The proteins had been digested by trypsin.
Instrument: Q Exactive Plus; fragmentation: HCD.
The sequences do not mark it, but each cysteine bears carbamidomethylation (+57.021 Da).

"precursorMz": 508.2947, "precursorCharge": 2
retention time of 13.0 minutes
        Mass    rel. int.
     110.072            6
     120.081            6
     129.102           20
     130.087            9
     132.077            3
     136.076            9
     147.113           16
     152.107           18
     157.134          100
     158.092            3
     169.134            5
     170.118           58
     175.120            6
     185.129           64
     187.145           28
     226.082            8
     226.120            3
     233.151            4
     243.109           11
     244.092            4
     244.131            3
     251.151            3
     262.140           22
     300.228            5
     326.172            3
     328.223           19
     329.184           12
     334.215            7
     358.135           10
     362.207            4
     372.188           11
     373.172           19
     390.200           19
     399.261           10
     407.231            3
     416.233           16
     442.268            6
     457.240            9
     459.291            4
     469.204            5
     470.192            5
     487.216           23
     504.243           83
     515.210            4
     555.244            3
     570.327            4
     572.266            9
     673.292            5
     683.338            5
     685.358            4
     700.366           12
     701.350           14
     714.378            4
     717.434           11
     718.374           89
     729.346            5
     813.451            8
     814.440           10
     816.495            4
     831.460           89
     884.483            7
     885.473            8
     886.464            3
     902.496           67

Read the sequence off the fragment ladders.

Since the precursor at m/z 508.2947 has charge 2+, its neutral mass is 1014.575 Da.

y fragments, read from the C-terminus, starting with one water and one proton (19.018):
y1 147.113: +128.095 = K
y2 262.140: +115.027 = D
y3 390.200: +128.060 = Q
y4 504.243: +114.043 = N
y? 718.374: +214.131 = a gap that could be L/I + T
y? 831.460: +113.086 = L/I
y? 902.496: +71.036 = A
Subtract the last y ion from the whole peptide (MH+): 113.09 = L/I

Putting the steps together: LAL<gap 214.131>NQDK. This is not a full sequence. L = Leu or Ile.

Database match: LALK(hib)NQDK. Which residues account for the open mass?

K(hib) weighs 214.132, for the gap of 214.131.
The peptide's calculated mass is 1014.571 Da.

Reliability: strong
Assigned peaks: {"y1-H2O": 129.102, "y1-NH3": 130.087, "y1": 147.113, "a2": 157.134, "b2": 185.129, "int(NQ)": 243.109, "int(QD)": 244.092, "y2-H2O": 244.131, "y2": 262.140, "int(LK(hib)-CO)": 300.228, "int(LK(hib))": 328.223, "int(K(hib)N)": 329.184, "int(NQD)": 358.135, "y3-H2O": 372.188, "y3-NH3": 373.172, "y3": 390.200, "int(ALK(hib))": 399.261, "y6-H2O 2+": 407.231, "y6 2+": 416.233, "int(LK(hib)N)": 442.268, "int(K(hib)NQ)": 457.240, "y4-NH3": 487.216, "y4": 504.243, "int(LK(hib)NQ)": 570.327, "int(K(hib)NQD)": 572.266, "y5-H2O": 700.366, "y5-NH3": 701.350, "y5": 718.374, "y6-H2O": 813.451, "y6-NH3": 814.440, "y6": 831.460, "y7-H2O": 884.483, "y7-NH3": 885.473, "y7": 902.496}